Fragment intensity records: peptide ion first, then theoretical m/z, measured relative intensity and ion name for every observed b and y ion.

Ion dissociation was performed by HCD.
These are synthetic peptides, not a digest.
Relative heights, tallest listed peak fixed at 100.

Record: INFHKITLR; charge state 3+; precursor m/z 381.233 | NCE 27
175.119 9.32 y1
228.134 5.24 b2
288.203 3.56 y2
315.719 3.29 y5(2+)
320.682 0.31 b5(2+)
377.224 0.50 b6(2+)
384.248 60.21 y6(2+)
389.251 22.77 y3
427.748 0.19 b7(2+)
457.782 31.18 y7(2+)
502.335 39.36 y4
512.262 0.68 b4
514.804 100.00 y8(2+)
630.430 43.24 y5
767.489 15.58 y6
854.488 0.37 b7
914.557 0.40 y7

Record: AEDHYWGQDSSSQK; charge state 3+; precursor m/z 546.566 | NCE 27
147.113 7.21 y1
201.087 14.22 b2
268.637 3.14 y5(2+)
275.171 4.40 y2
316.114 1.31 b3
326.151 2.81 y6(2+)
362.203 10.50 y3
390.180 5.19 y7(2+)
401.661 18.33 b6(2+)
418.691 3.05 y8(2+)
430.172 12.54 b7(2+)
449.235 29.20 y4
453.173 8.12 b4
494.201 13.82 b8(2+)
511.731 1.99 y9(2+)
536.267 49.22 y5
551.715 10.54 b9(2+)
595.231 3.36 b10(2+)
616.236 20.52 b5
651.294 100.00 y6
661.792 3.85 y11(2+)
719.305 17.38 y12(2+)
779.353 11.03 y7
783.826 7.25 y13(2+)
802.315 33.79 b6
836.374 20.41 y8
859.337 31.71 b7
987.396 8.92 b8
1022.454 3.16 y9
1102.422 3.21 b9
1185.517 2.28 y10
1189.454 1.05 b10

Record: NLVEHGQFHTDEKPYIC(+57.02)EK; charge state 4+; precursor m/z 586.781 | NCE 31
147.113 15.83 y1
228.134 55.52 b2
276.155 2.83 y2
297.156 1.84 b5(2+)
327.203 21.13 b3
405.197 43.70 y6(2+)
436.186 17.54 y3
469.244 6.20 y7(2+)
473.891 1.51 y11(3+)
531.759 4.71 b9(2+)
533.766 16.91 y8(2+)
549.270 15.03 y4
582.283 10.13 b10(2+)
584.607 9.63 y14(3+)
591.279 6.34 y9(2+)
593.304 2.72 b5
599.285 2.37 b15(3+)
630.293 75.29 y15(3+)
639.797 10.25 b11(2+)
641.803 19.62 y10(2+)
673.307 39.26 y16(3+)
690.323 14.33 b17(3+)
704.318 11.27 b12(2+)
706.330 100.00 y17(3+)
710.332 45.73 y11(2+)
712.333 16.04 y5
744.025 9.35 y18(3+)
768.365 3.60 b13(2+)
778.384 3.02 b7
783.867 7.21 y12(2+)
809.386 61.18 y6
847.896 2.85 y13(2+)
876.406 24.43 y14(2+)
925.453 3.52 b8
937.481 3.21 y7
944.936 8.77 y15(2+)
1066.524 4.18 y8
1181.551 3.05 y9
1282.598 3.06 y10

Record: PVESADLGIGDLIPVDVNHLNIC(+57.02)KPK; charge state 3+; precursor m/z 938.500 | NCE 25
147.113 1.68 y1
197.128 10.25 b2
244.166 5.91 y2
326.171 10.05 b3
413.203 3.08 b4
484.240 3.07 b5
532.291 2.33 y4
599.267 7.12 b6
712.351 7.26 b7
759.418 2.02 y6
767.414 27.27 y13(2+)
769.373 7.39 b8
823.956 3.14 y14(2+)
880.498 6.37 y15(2+)
882.457 8.74 b9
939.478 100.00 b10
966.522 25.02 y17(2+)
1023.064 8.18 y18(2+)
1051.575 20.59 y19(2+)
1054.505 4.83 b11
1108.117 5.92 y20(2+)
1165.630 5.85 y21(2+)
1201.149 3.71 y22(2+)
1244.665 8.58 y23(2+)
1280.673 4.31 b13
1309.186 9.67 y24(2+)
1533.821 7.86 y13

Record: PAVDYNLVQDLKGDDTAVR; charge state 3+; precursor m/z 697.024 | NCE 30
169.097 100.00 b2
175.119 22.51 y1
268.166 26.32 b3
383.193 23.32 b4
446.272 29.57 y4
487.767 15.53 y9(2+)
545.280 8.48 y10(2+)
561.299 20.25 y5
609.310 8.69 y11(2+)
658.844 28.76 y12(2+)
660.299 25.61 b6
676.326 13.76 y6
715.386 14.69 y13(2+)
733.348 71.78 y7
772.407 24.46 y14(2+)
773.383 15.27 b7
853.939 41.06 y15(2+)
861.442 32.57 y8
911.453 59.03 y16(2+)
960.987 68.31 y17(2+)
974.527 19.95 y9
996.505 53.32 y18(2+)
1089.553 20.68 y10
1217.612 34.13 y11
1316.680 16.39 y12

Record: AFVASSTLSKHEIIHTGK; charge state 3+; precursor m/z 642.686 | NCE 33
147.113 13.21 y1
204.134 11.83 y2
219.113 100.00 b2
305.182 38.01 y3
318.181 24.39 b3
389.218 7.31 b4
555.325 12.48 y5
575.322 6.34 y10(2+)
631.864 7.28 y11(2+)
668.409 9.80 y6
682.388 9.24 y12(2+)
725.904 15.43 y13(2+)
769.420 68.90 y14(2+)
797.452 11.31 y7
804.939 79.15 y15(2+)
854.473 49.02 y16(2+)
934.510 28.93 y8
1062.605 9.37 y9
1149.637 17.19 y10
1262.722 4.35 y11

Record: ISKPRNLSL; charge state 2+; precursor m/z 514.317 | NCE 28
132.102 5.63 y1
201.123 10.54 b2
219.134 6.46 y2
329.218 2.13 b3
348.711 3.22 b6(2+)
405.253 8.04 b7(2+)
414.259 25.37 y7(2+)
426.271 1.32 b4
448.769 15.91 b8(2+)
457.775 39.43 y8(2+)
602.362 1.45 y5
696.415 6.08 b6
699.415 100.00 y6
809.499 8.73 b7
827.510 19.70 y7
896.531 6.11 b8
914.542 25.05 y8

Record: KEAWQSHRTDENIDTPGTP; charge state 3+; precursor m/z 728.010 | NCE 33
116.071 100.00 y1
217.118 11.43 y2
329.182 6.34 b3
371.193 8.44 y4
515.261 2.96 b4
620.297 7.53 b10(2+)
684.818 7.67 b11(2+)
741.840 39.92 b12(2+)
798.382 20.56 b13(2+)
855.895 59.47 b14(2+)
906.419 37.40 b15(2+)
983.456 17.72 b17(2+)

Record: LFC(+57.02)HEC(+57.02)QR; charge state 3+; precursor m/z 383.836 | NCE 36
175.119 57.76 y1
303.178 14.27 y2
365.158 60.84 y5(2+)
445.174 17.19 y6(2+)
463.208 52.44 y3
592.251 100.00 y4
729.310 49.83 y5
889.340 9.11 y6

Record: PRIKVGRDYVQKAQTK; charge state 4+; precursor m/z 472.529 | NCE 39
147.113 100.00 y1
235.141 5.67 y6(3+)
248.160 17.31 y2
254.161 15.15 b2
308.191 9.80 b8(3+)
376.219 5.06 y3
447.256 23.22 y4
461.783 53.81 b8(2+)
543.314 30.66 b9(2+)
575.351 13.90 y5
592.849 26.64 b10(2+)
647.349 5.43 y11(2+)
656.878 24.26 b11(2+)
703.410 7.03 y6

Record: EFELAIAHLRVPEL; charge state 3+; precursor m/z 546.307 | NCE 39
132.102 22.39 y1
261.145 3.80 y2
277.118 24.68 b2
358.197 54.64 y3
406.161 3.54 b3
432.259 94.48 y7(2+)
457.266 9.00 y4
467.777 50.78 y8(2+)
524.319 15.08 y9(2+)
559.838 35.28 y10(2+)
613.367 47.34 y5
616.380 9.80 y11(2+)
680.901 2.72 y12(2+)
726.451 86.82 y6
754.435 1.13 y13(2+)
863.510 77.39 y7
934.547 100.00 y8
1047.631 20.89 y9
1118.668 18.27 y10
1231.752 1.06 y11

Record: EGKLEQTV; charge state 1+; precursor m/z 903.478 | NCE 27
219.134 9.04 y2
315.166 32.40 b3
347.193 13.24 y3
428.250 85.79 b4
557.293 100.00 b5
685.352 85.60 b6
717.414 20.96 y6
774.436 14.94 y7
786.399 61.08 b7